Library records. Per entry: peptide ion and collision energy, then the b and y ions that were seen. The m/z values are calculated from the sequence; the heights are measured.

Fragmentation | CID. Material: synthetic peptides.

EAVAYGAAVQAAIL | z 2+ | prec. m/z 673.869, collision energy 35
201.0870 = 5 [b2]
245.1860 = 15 [y2]
300.1554 = 8 [b3]
316.2231 = 5 [y3]
371.1925 = 19 [b4]
387.2602 = 5 [y4]
515.3188 = 23 [y5]
534.2559 = 24 [b5]
591.2773 = 7 [b6]
614.3872 = 18 [y6]
662.3144 = 26 [b7]
685.4243 = 8 [y7]
733.3515 = 12 [b8]
756.4614 = 4 [y8]
813.4828 = 18 [y9]
832.4199 = 25 [b9]
960.4785 = 12 [b10]
976.5462 = 25 [y10]
1031.5156 = 10 [b11]
1047.5834 = 19 [y11]
1102.5527 = 100 [b12]
1146.6517 = 1 [y12]
1215.6368 = 16 [b13]
1217.6888 = 1 [y13]

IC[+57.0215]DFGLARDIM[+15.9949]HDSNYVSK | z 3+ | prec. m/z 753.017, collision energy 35
234.1448 = 3 [y2]
274.1220 = 6 [b2]
333.2133 = 1 [y3]
349.1794 = 1 [y6++]
389.1489 = 9 [b3]
406.6929 = 1 [y7++]
467.2342 = 1 [b8++]
475.2223 = 10 [y8++]
496.2766 = 2 [y4]
524.7477 = 2 [b9++]
536.2173 = 2 [b4]
548.7401 = 6 [y9++]
581.2897 = 2 [b10++]
593.2388 = 3 [b5]
605.2820 = 14 [y10++]
610.3195 = 3 [y5]
654.8074 = 3 [b11++]
662.7955 = 4 [y11++]
697.3515 = 15 [y6]
706.3229 = 4 [b6]
723.3369 = 10 [b12++]
740.8461 = 7 [y12++]
776.3646 = 13 [y13++]
777.3600 = 4 [b7]
780.8503 = 7 [b13++]
812.3785 = 10 [y7]
824.3663 = 2 [b14++]
832.9067 = 8 [y14++]
861.4174 = 37 [y15++]
881.3878 = 4 [b15++]
933.4611 = 2 [b8]
934.9516 = 42 [y16++]
949.4374 = 18 [y8]
962.9194 = 10 [b16++]
992.4651 = 100 [y17++]
1012.4537 = 21 [b17++]
1048.4880 = 15 [b9]
1055.9697 = 8 [b18++]
1072.4805 = 30 [y18++]
1096.4728 = 3 [y9]
1161.5721 = 3 [b10]
1209.5569 = 1 [y10]
1308.6075 = 4 [b11]
1324.5837 = 1 [y11]
1480.6849 = 1 [y12]

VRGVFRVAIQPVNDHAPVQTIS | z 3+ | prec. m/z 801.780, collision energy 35
256.1768 = 1 [b2]
280.1712 = 1 [b5++]
313.1983 = 1 [b3]
320.1816 = 1 [y3]
358.2217 = 1 [b6++]
407.7560 = 1 [b7++]
412.2667 = 1 [b4]
443.2745 = 1 [b8++]
448.2402 = 1 [y4]
484.2458 = 1 [y9++]
499.8165 = 1 [b9++]
541.2673 = 1 [y10++]
547.3086 = 1 [y5]
563.8458 = 14 [b10++]
612.3722 = 1 [b11++]
639.3279 = 1 [y12++]
644.3614 = 8 [y6]
661.9064 = 3 [b12++]
703.3572 = 2 [y13++]
715.3985 = 6 [y7]
715.4362 = 6 [b6]
718.9279 = 4 [b13++]
776.4413 = 39 [b14++]
795.4177 = 1 [y15++]
814.5046 = 1 [b7]
844.9520 = 32 [y16++]
844.9708 = 32 [b15++]
852.4574 = 3 [y8]
880.4894 = 100 [b16++]
885.5417 = 1 [b8]
929.0157 = 2 [b17++]
967.4843 = 1 [y9]
978.5499 = 16 [b18++]
996.5367 = 1 [y18++]
998.6258 = 1 [b9]
1042.5792 = 12 [b19++]
1074.5817 = 3 [y20++]
1081.5272 = 1 [y10]
1093.1030 = 2 [b20++]
1126.6843 = 1 [b10]
1149.6451 = 1 [b21++]
1152.6322 = 1 [y21++]
1180.5957 = 1 [y11]
1223.7372 = 1 [b11]
1277.6484 = 1 [y12]
1322.8055 = 1 [b12]
1405.7070 = 1 [y13]
1436.8485 = 1 [b13]
1518.7911 = 1 [y14]
1551.8754 = 1 [b14]
1688.8966 = 1 [y16]
1688.9343 = 1 [b15]